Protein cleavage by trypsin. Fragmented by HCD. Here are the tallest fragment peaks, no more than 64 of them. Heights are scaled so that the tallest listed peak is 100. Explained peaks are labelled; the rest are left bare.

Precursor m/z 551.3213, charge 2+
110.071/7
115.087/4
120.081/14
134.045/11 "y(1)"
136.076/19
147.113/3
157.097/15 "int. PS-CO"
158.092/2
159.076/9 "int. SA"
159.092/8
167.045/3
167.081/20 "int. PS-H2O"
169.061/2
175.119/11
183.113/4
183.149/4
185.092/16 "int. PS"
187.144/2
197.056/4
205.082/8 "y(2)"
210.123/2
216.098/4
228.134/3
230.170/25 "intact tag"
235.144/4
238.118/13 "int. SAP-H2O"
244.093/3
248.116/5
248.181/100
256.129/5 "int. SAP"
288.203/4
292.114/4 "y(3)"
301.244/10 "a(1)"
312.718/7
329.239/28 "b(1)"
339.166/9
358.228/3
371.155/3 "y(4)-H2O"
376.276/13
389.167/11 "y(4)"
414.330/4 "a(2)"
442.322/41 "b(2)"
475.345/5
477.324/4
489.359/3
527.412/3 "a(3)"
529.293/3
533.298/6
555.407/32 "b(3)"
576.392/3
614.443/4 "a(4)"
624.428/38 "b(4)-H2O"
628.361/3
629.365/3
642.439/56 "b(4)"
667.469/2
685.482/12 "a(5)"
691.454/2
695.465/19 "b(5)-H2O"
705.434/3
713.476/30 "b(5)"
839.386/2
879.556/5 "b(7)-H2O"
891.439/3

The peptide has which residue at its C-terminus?
The residue is aspartate (D).

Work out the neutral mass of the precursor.
The expression (m/z − 1.00728) × 2 evaluates to 1100.628 Da.

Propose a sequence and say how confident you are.
(+229.16)-VIISAPSAD [0.99]